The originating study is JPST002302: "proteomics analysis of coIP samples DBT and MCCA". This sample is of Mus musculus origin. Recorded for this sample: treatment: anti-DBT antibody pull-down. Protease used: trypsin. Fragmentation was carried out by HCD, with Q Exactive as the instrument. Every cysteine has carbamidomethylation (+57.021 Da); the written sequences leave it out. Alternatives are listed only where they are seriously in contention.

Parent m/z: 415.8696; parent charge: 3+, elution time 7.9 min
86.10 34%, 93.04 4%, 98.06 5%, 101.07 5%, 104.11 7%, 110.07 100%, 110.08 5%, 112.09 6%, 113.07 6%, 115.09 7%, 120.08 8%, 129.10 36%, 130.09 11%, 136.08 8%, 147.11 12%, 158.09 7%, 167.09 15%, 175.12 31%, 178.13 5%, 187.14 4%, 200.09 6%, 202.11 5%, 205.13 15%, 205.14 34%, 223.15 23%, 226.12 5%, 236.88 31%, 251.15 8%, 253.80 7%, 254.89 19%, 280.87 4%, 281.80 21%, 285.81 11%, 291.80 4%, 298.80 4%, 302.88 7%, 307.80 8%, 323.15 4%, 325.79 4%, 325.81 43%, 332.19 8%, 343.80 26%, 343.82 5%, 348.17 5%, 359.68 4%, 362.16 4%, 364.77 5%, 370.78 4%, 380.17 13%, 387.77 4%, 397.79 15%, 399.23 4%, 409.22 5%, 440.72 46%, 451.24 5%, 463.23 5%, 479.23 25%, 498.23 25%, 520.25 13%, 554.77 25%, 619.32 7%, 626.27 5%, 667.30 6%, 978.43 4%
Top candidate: HIDGREESFR
Match probability: 0.99
Modified residues: none | Formula: C52H80N18O18 | Precursor error: -2.3 ppm | Protein match: Branched-chain alpha-ketoacid dehydrogenase kinase (Bckdk, O55028) | Taxon: Mus musculus | Residues the ladder does not order: G4-R5, S8-F9
Matched peaks:
86.10 34% <imm(L/I)>, 93.04 4% <?>, 98.06 5% <?>, 101.07 5% <?>, 104.11 7% <?>, 110.07 100% <imm(H)>, 110.08 5% <?>, 112.09 6% <imm(R-NH3)>, 113.07 6% <?>, 115.09 7% <?>, 120.08 8% <imm(F)>, 129.10 36% <?>, 130.09 11% <?>, 136.08 8% <?>, 147.11 12% <?>, 158.09 7% <y1-NH3>, 167.09 15% <?>, 175.12 31% <y1>, 178.13 5% <?>, 187.14 4% <?>, 200.09 6% <?>, 202.11 5% <?>, 205.13 15% <?>, 205.14 34% <?>, 223.15 23% <a2>, 226.12 5% <?>, 236.88 31% <?>, 251.15 8% <b2>, 253.80 7% <?>, 254.89 19% <?>, 280.87 4% <?>, 281.80 21% <?>, 285.81 11% <?>, 291.80 4% <?>, 298.80 4% <?>, 302.88 7% <?>, 307.80 8% <?>, 323.15 4% <?>, 325.79 4% <?>, 325.81 43% <?>, 332.19 8% <?>, 343.80 26% <?>, 343.82 5% <?>, 348.17 5% <b3-H2O>, 359.68 4% <?>, 362.16 4% <?>, 364.77 5% <?>, 370.78 4% <?>, 380.17 13% <?>, 387.77 4% <?>, 397.79 15% <?>, 399.23 4% <?>, 409.22 5% <y3>, 440.72 46% <y7^2>, 451.24 5% <?>, 463.23 5% <?>, 479.23 25% <?>, 498.23 25% <y8^2>, 520.25 13% <y4-H2O>, 554.77 25% <y9^2>, 619.32 7% <?>, 626.27 5% <?>, 667.30 6% <y5>, 978.43 4% <y8-NH3>